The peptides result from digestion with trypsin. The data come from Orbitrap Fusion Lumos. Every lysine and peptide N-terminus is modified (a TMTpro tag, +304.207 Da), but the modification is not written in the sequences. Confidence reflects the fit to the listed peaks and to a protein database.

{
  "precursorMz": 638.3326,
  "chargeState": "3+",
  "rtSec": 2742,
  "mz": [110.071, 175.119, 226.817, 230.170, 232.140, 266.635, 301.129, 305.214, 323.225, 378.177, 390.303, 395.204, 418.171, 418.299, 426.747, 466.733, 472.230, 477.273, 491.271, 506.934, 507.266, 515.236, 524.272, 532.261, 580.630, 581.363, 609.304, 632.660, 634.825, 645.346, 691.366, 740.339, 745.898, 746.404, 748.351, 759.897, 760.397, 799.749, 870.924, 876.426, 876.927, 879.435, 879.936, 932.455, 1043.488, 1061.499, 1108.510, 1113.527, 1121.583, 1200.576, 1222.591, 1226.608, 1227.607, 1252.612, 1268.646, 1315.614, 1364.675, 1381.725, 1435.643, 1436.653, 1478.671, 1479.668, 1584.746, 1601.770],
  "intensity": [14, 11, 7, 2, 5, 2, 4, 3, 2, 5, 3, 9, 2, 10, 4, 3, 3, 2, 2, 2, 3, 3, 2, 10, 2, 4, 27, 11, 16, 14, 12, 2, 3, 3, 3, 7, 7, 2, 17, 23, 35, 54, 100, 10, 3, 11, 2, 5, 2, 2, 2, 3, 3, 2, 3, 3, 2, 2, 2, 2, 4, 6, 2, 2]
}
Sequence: IYDRETGEIHYGR (confidence 99%)
Chemical formula: C78[13C]7H130N22[15N]2O26
Monoisotopic mass: 1911.9764 Da
Bonds covered: 10 of 12
Stretches of unproven order: T6-E8
Annotated peaks: 175.119: y1, 232.140: y2, 395.204: y3, 532.261: y4, 266.635: y4++, 645.346: y5, 932.455: y8, 466.733: y8++, 1061.499: y9, 609.304: y10++, 748.351: y12++, 418.299: b1, 581.363: b2, 426.747: b4++, 491.271: b5++, 1268.646: b8, 634.825: b8++, 1381.725: b9, 691.366: b9++, 759.897: b10++, 378.177: y3-NH3, 515.236: y4-NH3, 1043.488: y9-H2O, 1200.576: y10-NH3, 1478.671: y12-NH3, 1121.583: b7-H2O, 390.303: a1, 632.660: precursor-NH3+++, 301.129: HY internal, 110.071: Imm-H, 305.214: cleaved tag, 760.397: b10++ 13C, 1479.668: y12-NH3 13C